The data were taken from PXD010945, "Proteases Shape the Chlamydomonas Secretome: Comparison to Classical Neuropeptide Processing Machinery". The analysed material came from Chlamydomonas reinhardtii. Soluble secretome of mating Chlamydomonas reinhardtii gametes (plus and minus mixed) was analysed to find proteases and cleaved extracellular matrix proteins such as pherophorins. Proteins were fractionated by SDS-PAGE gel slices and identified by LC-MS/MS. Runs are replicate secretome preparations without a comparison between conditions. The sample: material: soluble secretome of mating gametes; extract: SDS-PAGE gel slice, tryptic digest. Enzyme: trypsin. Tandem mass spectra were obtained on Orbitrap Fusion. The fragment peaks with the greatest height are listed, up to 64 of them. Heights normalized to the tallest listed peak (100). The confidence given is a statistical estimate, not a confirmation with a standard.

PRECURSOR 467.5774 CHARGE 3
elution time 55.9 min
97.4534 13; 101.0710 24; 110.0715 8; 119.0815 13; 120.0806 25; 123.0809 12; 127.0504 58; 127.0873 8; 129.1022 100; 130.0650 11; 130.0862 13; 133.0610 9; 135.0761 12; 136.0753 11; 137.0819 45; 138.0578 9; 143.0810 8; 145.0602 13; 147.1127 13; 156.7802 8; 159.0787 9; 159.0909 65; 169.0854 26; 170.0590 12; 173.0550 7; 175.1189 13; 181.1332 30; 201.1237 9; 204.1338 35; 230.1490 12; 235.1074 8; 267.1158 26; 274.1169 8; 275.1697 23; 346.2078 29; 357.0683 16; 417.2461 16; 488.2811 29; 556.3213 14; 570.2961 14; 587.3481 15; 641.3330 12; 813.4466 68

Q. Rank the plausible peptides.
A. GDWTKPEVAAAAGK [confident]

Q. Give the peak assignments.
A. 147.1127 (y1), 204.1338 (y2), 275.1697 (y3), 346.2078 (y4), 417.2461 (y5), 488.2811 (y6), 587.3481 (y7), 813.4466 (y9), 173.0550 (b2), 129.1022 (y1-H2O), 130.0862 (y1-NH3), 145.0602 (a2), 159.0909 (immonium W)